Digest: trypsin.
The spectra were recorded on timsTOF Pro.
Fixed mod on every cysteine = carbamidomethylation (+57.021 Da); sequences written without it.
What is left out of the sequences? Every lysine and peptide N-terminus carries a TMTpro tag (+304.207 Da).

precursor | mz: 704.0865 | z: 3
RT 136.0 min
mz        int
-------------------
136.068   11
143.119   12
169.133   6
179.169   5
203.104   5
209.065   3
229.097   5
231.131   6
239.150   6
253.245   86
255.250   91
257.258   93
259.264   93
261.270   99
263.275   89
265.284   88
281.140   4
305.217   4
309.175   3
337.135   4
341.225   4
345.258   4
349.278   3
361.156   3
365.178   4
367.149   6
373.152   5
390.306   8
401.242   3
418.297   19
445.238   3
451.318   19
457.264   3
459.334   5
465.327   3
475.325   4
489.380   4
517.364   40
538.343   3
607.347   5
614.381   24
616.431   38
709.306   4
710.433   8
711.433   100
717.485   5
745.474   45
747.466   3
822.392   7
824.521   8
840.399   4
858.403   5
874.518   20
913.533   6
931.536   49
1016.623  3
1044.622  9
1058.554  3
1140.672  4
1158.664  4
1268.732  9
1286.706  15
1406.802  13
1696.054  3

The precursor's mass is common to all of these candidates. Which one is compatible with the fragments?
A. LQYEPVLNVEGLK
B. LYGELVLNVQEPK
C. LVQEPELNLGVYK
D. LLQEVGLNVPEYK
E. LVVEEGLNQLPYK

Best fit: E
Looking at matched b and y ions, we get 2 for A, 2 for B, 4 for C, 3 for D and 12 for E.

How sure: secure, 99%
Identified fragments: 390.306 [a1], 418.297 [b1], 451.318 [y1], 517.364 [b2], 614.381 [y2], 616.431 [b3], 711.433 [y3], 717.485 [a4], 745.474 [b4], 824.521 [y4], 874.518 [b5], 913.533 [b6-H2O], 931.536 [b6], 1016.623 [a7], 1044.622 [b7], 1158.664 [b8]